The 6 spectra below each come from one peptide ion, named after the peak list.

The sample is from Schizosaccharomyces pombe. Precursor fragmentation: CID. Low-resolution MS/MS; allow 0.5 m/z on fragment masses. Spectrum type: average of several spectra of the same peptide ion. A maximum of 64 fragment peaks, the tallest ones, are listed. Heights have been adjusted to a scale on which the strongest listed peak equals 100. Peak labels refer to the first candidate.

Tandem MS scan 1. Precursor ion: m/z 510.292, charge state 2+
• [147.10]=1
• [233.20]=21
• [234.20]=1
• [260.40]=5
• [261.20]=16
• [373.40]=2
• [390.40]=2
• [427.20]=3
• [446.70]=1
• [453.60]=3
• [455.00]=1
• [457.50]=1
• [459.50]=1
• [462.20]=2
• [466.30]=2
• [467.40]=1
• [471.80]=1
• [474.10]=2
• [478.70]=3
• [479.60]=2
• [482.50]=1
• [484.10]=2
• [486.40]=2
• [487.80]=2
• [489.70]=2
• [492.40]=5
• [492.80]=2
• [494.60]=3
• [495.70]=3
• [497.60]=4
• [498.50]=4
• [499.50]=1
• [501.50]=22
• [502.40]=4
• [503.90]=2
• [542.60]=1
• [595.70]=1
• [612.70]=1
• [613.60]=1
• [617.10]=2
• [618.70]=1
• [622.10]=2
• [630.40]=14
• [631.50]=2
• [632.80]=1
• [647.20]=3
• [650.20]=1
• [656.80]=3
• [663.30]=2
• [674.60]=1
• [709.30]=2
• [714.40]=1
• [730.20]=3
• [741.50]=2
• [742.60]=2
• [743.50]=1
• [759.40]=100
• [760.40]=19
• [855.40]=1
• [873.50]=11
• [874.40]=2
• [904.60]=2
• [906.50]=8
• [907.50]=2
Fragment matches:
- y3 +LLK, 373.40
- y5 +EQ, 630.40
- y6 +E, 759.40
- y7 +F, 906.50
- b2 +LF, 261.20
- b5 +EEQ, 647.20
- b7 +LL, 873.50
- y6-H2O, 741.50
- a2, 233.20
- y5 iso1, 631.50
- b7 iso1, 874.40
- y7 iso1, 907.50
Peptide: LFEEQLLK (0.99)
Bonds covered: 5 of 7
Source protein: Serine/threonine-protein kinase sid2 (sid2, Q09898)
Taxon: Schizosaccharomyces pombe

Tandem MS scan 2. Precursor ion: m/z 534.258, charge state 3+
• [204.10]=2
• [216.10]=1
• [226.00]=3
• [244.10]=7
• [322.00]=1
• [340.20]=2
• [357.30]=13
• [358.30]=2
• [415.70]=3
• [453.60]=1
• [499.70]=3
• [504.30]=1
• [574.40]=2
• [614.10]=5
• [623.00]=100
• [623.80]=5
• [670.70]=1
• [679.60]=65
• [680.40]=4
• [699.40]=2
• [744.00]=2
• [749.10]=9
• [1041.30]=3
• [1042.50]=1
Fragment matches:
- y11²⁺, 623.00
- y11³⁺, 415.70
- y12²⁺ +I, 679.60
- b2 +NE, 244.10
- b3 +I, 357.30
- b2-H2O, 226.00
- b3 iso1, 358.30
Peptide: NEIPNTSHLEFDGK (0.90)
Bonds covered: 2 of 13
Source protein: Phenylalanine--tRNA ligase alpha subunit (frs2, O42870)
Taxon: Schizosaccharomyces pombe

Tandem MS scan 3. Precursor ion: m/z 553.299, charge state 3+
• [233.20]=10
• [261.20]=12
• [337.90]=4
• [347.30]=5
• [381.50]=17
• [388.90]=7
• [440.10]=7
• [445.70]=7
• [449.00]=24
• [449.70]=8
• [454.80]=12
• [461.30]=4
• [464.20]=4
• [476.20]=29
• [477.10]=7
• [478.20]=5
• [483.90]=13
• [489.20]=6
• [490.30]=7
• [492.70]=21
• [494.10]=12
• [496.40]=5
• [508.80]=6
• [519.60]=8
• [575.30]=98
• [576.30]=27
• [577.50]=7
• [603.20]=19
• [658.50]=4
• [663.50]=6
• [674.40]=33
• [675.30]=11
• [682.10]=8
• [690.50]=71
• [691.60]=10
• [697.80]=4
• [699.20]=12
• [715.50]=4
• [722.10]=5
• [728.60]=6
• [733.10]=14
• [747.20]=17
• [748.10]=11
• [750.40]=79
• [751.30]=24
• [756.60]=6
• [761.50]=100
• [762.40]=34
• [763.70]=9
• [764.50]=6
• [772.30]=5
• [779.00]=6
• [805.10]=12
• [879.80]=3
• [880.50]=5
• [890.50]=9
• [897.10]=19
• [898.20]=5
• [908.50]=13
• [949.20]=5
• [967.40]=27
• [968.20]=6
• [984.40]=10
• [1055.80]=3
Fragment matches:
- y3 +TVK, 347.30
- y4 +E, 476.20
- y5 +V, 575.30
- y6 +V, 674.40
- y7 +S, 761.50
- y7²⁺, 381.50
- y8 +F, 908.50
- y8²⁺, 454.80
- y12²⁺, 699.20
- b2 +LF, 261.20
- b4 +DI, 489.20
- b5 +N, 603.20
- b6 +F, 750.40
- b8 +FS, 984.40
- b8²⁺, 492.70
- b13²⁺, 756.60
- y8-H2O, 890.50
- y12-H2O²⁺, 690.50
- b8-NH3, 967.40
- b8-H2O²⁺, 483.90
- b12-H2O²⁺, 697.80
- a2, 233.20
- a4, 461.30
- y4 iso1, 477.10
- y5 iso1, 576.30
- y6 iso1, 675.30
- b6 iso1, 751.30
- y7 iso1, 762.40
Peptide: LFDINFFSVVETVK (0.99)
Bonds covered: 10 of 13
Source protein: Uncharacterized oxidoreductase C30D10.05c (SPBC30D10.05c, O14351)
Taxon: Schizosaccharomyces pombe

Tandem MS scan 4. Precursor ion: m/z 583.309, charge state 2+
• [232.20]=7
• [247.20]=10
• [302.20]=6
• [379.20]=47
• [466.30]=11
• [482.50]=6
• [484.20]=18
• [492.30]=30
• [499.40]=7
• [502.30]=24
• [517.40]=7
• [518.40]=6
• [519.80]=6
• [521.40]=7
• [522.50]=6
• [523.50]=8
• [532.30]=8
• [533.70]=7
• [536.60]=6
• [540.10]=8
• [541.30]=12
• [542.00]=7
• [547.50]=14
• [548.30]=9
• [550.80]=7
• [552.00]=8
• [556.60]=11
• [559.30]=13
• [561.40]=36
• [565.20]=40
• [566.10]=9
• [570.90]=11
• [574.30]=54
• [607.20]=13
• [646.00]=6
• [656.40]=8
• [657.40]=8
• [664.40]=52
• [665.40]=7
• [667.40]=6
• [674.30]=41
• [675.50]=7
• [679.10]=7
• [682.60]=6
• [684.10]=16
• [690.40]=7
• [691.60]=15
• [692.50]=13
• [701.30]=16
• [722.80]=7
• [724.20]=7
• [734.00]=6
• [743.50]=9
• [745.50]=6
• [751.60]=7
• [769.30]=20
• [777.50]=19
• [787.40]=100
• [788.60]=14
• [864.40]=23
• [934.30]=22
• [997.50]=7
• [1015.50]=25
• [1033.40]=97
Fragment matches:
- y2 +VN, 232.20
- y3 +F, 379.20
- y4 +I, 492.30
- y5 +D, 607.20
- y6 +G, 664.40
- y7 +L, 777.50
- y8 +S, 864.40
- b3 +SLT, 302.20
- b5 +SL, 502.30
- b6 +G, 559.30
- b7 +D, 674.30
- b8 +I, 787.40
- b10 +FV, 1033.40
- b5-H2O, 484.20
- b6-H2O, 541.30
- b7-H2O, 656.40
- b8-H2O, 769.30
- b10-H2O, 1015.50
- prec-H2O²⁺, 574.30
- y6 iso1, 665.40
- b8 iso1, 788.60
Peptide: SLTSLGDIFVN (0.99)
Bonds covered: 8 of 10
Source protein: Phosphoglycerate kinase (pgk1, O60101)
Taxon: Schizosaccharomyces pombe

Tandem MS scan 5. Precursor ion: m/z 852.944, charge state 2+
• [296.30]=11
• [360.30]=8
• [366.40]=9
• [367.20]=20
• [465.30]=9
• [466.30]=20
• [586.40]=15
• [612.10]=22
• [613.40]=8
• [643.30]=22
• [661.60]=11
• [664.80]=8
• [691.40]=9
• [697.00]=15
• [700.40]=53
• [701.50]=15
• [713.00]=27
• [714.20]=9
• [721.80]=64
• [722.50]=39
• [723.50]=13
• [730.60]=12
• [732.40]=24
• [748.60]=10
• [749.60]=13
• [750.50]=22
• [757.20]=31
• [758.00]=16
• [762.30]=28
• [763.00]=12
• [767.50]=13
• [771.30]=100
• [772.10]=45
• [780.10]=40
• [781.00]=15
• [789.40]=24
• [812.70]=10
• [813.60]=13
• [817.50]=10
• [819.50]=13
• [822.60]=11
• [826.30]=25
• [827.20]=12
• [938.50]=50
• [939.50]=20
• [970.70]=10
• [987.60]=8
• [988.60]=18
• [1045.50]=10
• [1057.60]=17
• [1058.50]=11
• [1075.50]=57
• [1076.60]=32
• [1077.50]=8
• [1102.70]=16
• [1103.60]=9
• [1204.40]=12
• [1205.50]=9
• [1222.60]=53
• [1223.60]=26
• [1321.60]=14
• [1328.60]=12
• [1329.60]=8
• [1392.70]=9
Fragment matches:
- y3 +NVK, 360.30
- y5 +PE, 586.40
- y6 +G, 643.30
- y7 +G, 700.40
- y9 +TH, 938.50
- y10 +H, 1075.50
- y11 +F, 1222.60
- y11²⁺, 612.10
- y12 +V, 1321.60
- y12²⁺, 661.60
- y13 +A, 1392.70
- y13²⁺, 697.00
- y14²⁺ +A, 732.40
- b7, 767.50
- b4-NH3, 367.20
- b5-H2O, 465.30
- b5-NH3, 466.30
- b6-NH3, 613.40
- b9-H2O, 987.60
- b9-NH3, 988.60
- b10-NH3, 1045.50
- b13-NH3, 1328.60
- b15²⁺ or y15-H2O²⁺, 780.10
- y7 iso1, 701.50
- y9 iso1, 939.50
- y10 iso1, 1076.60
- y11 iso1, 1223.60
- b13-NH3 iso1, 1329.60
Peptide: QLAAVFHTHGGPENVK (0.99)
Bonds covered: 10 of 15
Source protein: Alcohol dehydrogenase (adh1, P00332)
Taxon: Schizosaccharomyces pombe

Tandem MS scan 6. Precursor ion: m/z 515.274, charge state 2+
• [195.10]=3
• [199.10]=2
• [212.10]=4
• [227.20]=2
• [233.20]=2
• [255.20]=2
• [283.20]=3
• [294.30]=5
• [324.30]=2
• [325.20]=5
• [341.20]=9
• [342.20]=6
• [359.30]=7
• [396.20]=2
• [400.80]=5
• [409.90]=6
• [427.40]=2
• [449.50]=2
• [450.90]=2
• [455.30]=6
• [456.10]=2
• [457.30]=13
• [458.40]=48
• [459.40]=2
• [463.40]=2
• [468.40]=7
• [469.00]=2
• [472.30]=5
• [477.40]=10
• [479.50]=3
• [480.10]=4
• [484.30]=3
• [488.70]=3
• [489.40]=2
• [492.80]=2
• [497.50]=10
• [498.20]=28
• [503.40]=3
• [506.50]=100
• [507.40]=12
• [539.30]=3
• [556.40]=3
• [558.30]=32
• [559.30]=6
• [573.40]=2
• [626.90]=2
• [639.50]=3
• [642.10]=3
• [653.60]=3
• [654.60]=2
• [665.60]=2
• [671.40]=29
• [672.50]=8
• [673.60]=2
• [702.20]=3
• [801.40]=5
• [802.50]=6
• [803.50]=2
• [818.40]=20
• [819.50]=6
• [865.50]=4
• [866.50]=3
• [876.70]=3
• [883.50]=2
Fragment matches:
- y2 +FK, 294.30
- y3 +Y, 457.30
- y4 +T, 558.30
- y5 +L, 671.40
- y6 +F, 818.40
- y7²⁺ +P, 458.40
- b2 +NP, 212.10
- b3 +F, 359.30
- b4 +L, 472.30
- b5 +T, 573.40
- b7 +YF, 883.50
- b2-NH3, 195.10
- b3-H2O, 341.20
- b4-NH3, 455.30
- b5-NH3, 556.40
- b7-H2O, 865.50
- prec-H2O²⁺, 506.50
- b4-NH3 iso1, 456.10
- y4 iso1, 559.30
- y5 iso1, 672.50
- y6 iso1, 819.50
Peptide: NPFLTYFK (0.99)
Bonds covered: 7 of 7
Source protein: AMP deaminase (ada1, P50998)
Taxon: Schizosaccharomyces pombe